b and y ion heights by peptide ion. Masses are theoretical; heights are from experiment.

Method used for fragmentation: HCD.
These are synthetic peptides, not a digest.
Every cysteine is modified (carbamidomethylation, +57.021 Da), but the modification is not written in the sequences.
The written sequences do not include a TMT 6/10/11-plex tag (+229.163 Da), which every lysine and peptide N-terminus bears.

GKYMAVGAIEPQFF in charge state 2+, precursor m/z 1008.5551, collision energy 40
BEGIN PEAKS
166.086(12%) y1
287.192(2%) b1
313.155(7%) y2
441.213(2%) y3
538.266(5%) y4
583.344(100%) b7^2+
618.862(77%) b8^2+
644.450(18%) b2
675.404(13%) b9^2+
739.926(12%) b10^2+
788.452(1%) b11^2+
807.513(18%) b3
852.481(2%) b12^2+
938.553(26%) b4
1009.591(27%) b5
1108.659(14%) b6
1165.680(26%) b7
1236.718(23%) b8
1349.802(6%) b9
1478.844(3%) b10
END PEAKS

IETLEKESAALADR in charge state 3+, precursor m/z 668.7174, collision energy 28
BEGIN PEAKS
175.119(100%) y1
343.254(20%) b1
472.297(10%) b2
595.341(40%) y9^2+
651.389(30%) b7^2+
694.906(10%) b8^2+
730.424(10%) b9^2+
765.943(20%) b10^2+
766.928(10%) y12^2+
822.485(10%) b11^2+
831.449(20%) y13^2+
915.517(70%) b13^2+
END PEAKS

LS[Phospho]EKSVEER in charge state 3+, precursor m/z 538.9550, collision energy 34
BEGIN PEAKS
175.119(61%) y1
304.162(100%) y2
343.254(13%) b1
433.204(5%) y3
488.785(14%) y6^2+
498.780(6%) b4^2+
510.253(3%) b2
532.273(4%) y4
553.306(23%) y7^2+
591.830(3%) b6^2+
619.305(7%) y5
639.295(1%) b3
656.352(20%) b7^2+
720.873(8%) b8^2+
END PEAKS

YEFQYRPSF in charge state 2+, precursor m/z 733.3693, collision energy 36
BEGIN PEAKS
166.086(2%) y1
253.118(10%) y2
350.171(38%) y3
393.234(22%) b1
506.272(6%) y4
522.276(57%) b2
558.787(71%) b6^2+
607.314(4%) b7^2+
650.830(12%) b8^2+
669.336(55%) y5
797.394(100%) y6
944.462(47%) y7
960.466(34%) b5
1073.505(39%) y8
1116.568(2%) b6
END PEAKS

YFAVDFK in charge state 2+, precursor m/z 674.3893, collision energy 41
BEGIN PEAKS
369.223(3%) y4^2+
376.276(37%) y1
393.234(86%) b1
523.344(100%) y2
540.302(64%) b2
611.339(64%) b3
638.371(32%) y3
710.407(21%) b4
737.440(16%) y4
808.477(17%) y5
825.434(55%) b5
955.545(16%) y6
972.503(4%) b6
END PEAKS

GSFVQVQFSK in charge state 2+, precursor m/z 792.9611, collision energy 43
BEGIN PEAKS
287.192(33%) b1
374.224(83%) b2
376.276(37%) y1
463.308(40%) y2
521.292(100%) b3
610.376(23%) y3
620.361(58%) b4
738.435(16%) y4
748.419(62%) b5
837.503(8%) y5
847.488(15%) b6
965.562(4%) y6
975.546(9%) b7
END PEAKS